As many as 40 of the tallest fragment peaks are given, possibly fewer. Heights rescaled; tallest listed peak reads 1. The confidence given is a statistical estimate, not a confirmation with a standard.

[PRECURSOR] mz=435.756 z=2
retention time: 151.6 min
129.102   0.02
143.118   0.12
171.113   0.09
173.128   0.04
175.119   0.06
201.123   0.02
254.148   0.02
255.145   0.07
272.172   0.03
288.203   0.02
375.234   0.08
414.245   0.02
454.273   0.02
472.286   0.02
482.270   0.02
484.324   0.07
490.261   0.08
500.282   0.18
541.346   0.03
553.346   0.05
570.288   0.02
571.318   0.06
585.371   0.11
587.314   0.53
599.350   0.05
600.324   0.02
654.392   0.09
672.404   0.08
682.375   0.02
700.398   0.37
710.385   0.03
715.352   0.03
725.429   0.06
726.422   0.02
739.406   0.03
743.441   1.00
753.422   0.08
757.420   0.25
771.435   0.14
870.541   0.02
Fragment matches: a2 = 143.12 | b2 = 171.11 | y1 = 175.12 | y4 = 484.32 | y5 = 585.37 | y6 = 700.40 | y7-H2O = 739.41 | y7 = 757.42
Peptide: IGDTPLVR
Estimated probability: 80%
Other candidates: IGTDPLVR (15%)
Different peptides fit this precursor.
Neutral mass: 869.497 Da

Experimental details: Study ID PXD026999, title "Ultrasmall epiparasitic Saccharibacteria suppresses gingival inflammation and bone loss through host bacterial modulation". The material is from Schaalia odontolytica. The study asks how association with the ultrasmall epibiont Saccharibacteria (TM7) changes its host bacterium Schaalia odontolytica XH001 and its ability to induce periodontal inflammation. Cell wall proteomes of XH001 cultures with and without the TM7 epibiont (5 biological replicates each) were compared by nanoLC-MS/MS. enzyme=trypsin. Spectra were acquired on Orbitrap Fusion.